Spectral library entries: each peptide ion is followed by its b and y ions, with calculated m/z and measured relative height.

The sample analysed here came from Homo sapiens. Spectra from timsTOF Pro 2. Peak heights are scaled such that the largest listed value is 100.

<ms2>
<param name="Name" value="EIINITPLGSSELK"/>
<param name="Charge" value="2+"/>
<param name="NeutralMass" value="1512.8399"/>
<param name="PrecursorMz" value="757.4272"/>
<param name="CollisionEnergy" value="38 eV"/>
<moz>243.134 356.218 470.261 476.271 563.304 583.345 620.325 684.393 733.409 830.462 931.509 1044.594 1158.636 1254.658 1271.721</moz>
<relInt>24 25 27 18 26 26 16 18 15 45 100 41 14 19 18</relInt>
<assignment>"b2" "b3" "b4" "y4" "y5" "b5" "y6" "b6" "y7" "y8" "y9" "y10" "y11" "b12" "y12"</assignment>
</ms2>

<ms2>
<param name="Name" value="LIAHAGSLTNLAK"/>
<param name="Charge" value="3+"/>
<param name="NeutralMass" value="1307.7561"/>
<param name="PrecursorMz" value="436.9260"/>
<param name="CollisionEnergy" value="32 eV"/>
<moz>218.150 298.213 331.234 435.271 445.277 506.283 506.309 541.801 546.314 546.325 563.330 598.343 650.362 659.409 746.441 763.446 803.462 864.494 874.499 1011.558</moz>
<relInt>55 100 55 46 39 61 56 58 52 58 45 60 7 52 58 33 7 52 41 8</relInt>
<assignment>"y2" "b3" "y3" "b4" "y4" "y10^2" "b5" "y11^2" "b11^2" "y5" "b6" "y12^2" "b7" "y6" "y7" "b8" "y8" "b9" "y9" "y10"</assignment>
</ms2>

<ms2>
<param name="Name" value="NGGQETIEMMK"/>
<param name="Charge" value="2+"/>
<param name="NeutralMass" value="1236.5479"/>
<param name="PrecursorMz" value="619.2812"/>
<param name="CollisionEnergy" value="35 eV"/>
<moz>278.153 357.152 409.194 538.236 587.242 651.320 752.368 881.411 1009.469 1066.491 1123.512</moz>
<relInt>58 41 33 34 100 24 43 30 77 47 28</relInt>
<assignment>"y2" "b4" "y3" "y4" "b6" "y5" "y6" "y7" "y8" "y9" "y10"</assignment>
</ms2>